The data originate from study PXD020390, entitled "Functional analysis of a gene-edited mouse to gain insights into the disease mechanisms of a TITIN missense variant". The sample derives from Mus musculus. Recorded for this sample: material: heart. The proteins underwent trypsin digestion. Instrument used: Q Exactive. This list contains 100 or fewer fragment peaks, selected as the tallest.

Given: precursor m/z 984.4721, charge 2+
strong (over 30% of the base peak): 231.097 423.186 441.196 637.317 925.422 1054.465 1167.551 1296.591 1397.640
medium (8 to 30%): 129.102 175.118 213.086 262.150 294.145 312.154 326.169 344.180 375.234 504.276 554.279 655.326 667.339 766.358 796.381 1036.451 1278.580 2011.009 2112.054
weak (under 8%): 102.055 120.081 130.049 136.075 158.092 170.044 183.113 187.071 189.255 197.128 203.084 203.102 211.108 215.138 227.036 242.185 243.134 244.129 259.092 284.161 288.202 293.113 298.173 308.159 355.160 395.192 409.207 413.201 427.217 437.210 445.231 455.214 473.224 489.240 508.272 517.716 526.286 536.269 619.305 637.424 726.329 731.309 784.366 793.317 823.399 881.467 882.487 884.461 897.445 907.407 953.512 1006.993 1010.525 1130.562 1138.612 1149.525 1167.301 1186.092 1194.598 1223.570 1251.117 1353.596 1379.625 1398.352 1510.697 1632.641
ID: QVTEITEIEEEYEISR (firm, 99%)
Theoretical neutral mass: 1966.9371 Da; Precursor error: -3.8 ppm; Bonds covered: 11 of 15; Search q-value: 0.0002; From protein: Titin (Ttn, A2ASS6); Location: 34029-34044; Protein's organism: Mus musculus; Observed mass: 1966.930 Da
Marked peaks:
102.055 → immonium E
136.075 → immonium Y
158.092 → y1-NH3
175.118 → y1
197.128 → internal-IT-H2O
203.102 → internal-TE-CO
211.108 → b2-NH3
213.086 → internal-TE-H2O
215.138 → internal-IT
231.097 → internal-TE
243.134 → internal-EI
259.092 → internal-EE
262.150 → y2
293.113 → internal-EY
312.154 → b3-NH3
326.169 → internal-TEI-H2O
344.180 → internal-TEI
375.234 → y3
441.196 → b4-NH3
473.224 → internal-EITE
504.276 → y4
554.279 → b5-NH3
655.326 → b6-NH3
667.339 → y5
784.366 → b7-NH3
796.381 → y6
897.445 → b8-NH3
907.407 → y7-H2O
925.422 → y7
1036.451 → y8-H2O
1054.465 → y8
1167.551 → y9
1278.580 → y10-H2O
1296.591 → y10
1379.625 → y11-H2O
1397.640 → y11